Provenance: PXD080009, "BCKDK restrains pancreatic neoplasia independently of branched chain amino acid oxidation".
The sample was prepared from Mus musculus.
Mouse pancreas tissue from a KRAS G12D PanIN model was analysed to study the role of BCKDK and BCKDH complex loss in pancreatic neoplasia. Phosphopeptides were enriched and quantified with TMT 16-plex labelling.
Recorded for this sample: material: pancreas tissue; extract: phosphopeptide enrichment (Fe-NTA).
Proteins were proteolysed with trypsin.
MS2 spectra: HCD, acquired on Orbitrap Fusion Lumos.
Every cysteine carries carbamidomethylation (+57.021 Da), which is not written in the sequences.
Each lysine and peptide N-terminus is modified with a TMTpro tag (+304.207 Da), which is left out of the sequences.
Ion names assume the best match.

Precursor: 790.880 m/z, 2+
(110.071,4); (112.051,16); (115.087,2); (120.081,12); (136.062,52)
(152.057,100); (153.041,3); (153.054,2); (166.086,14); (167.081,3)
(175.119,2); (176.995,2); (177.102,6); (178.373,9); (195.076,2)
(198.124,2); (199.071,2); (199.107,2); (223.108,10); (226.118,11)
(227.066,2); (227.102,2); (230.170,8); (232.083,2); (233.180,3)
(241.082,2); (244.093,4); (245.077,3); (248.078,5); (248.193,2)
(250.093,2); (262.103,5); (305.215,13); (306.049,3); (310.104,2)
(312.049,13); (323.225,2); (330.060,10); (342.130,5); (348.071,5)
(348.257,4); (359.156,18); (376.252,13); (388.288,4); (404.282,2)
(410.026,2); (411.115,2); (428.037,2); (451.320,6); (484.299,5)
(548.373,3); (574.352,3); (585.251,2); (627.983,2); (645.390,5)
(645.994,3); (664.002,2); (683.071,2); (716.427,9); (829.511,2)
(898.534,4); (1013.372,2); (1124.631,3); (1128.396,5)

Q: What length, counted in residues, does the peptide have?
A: It contains 12 residues.

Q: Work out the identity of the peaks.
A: 359.156 y3 | 376.252 b1 | 305.215 intact tag | 716.427 b5 | 645.390 b4 | 342.130 y3-NH3 | 262.103 y2 | 244.093 y2-H2O | 898.534 b7-H3PO4 | 348.257 a1 | 245.077 y2-NH3 | 1124.631 b9-H3PO4 | 574.352 b3 | 829.511 b6 | 585.251 y5

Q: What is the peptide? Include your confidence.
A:
1. APTAALS[Phospho]PEPQD, probability 99%